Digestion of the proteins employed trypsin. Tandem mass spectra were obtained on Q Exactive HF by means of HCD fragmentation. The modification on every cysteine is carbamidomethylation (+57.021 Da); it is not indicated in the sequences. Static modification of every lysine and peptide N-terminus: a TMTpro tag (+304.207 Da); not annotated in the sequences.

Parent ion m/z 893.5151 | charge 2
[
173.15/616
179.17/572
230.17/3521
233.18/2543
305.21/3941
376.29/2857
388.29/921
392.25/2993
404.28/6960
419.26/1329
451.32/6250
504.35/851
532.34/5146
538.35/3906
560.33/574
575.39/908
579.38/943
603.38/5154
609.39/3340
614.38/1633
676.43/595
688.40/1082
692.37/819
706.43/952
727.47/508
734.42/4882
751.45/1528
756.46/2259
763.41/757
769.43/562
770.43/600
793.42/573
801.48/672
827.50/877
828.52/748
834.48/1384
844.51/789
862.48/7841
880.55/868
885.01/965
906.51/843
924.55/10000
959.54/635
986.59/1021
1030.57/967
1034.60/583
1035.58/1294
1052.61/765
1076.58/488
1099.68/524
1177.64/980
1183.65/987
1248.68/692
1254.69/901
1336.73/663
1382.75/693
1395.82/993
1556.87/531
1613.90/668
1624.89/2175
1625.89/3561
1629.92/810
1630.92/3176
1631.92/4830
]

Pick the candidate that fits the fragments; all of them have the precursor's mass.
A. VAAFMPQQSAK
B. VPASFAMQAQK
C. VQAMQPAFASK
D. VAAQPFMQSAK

Choose C, VQAMQPAFASK. b and y ions matched: 5 for A, 4 for B, 18 for C and 5 for D.

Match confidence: 99%
Assignments:
- 305.21: intact tag
- 376.29: a1
- 404.28: b1
- 451.32: y1
- 504.35: a2
- 532.34: b2
- 538.35: y2
- 575.39: a3
- 603.38: b3
- 609.39: y3
- 706.43: a4
- 734.42: b4
- 756.46: y4
- 827.50: y5
- 834.48: a5
- 862.48: b5
- 924.55: y6
- 1030.57: b7
- 1034.60: y7-H2O
- 1035.58: y7-NH3
- 1052.61: y7
- 1177.64: b8
- 1183.65: y8
- 1248.68: b9
- 1254.69: y9
- 1382.75: y10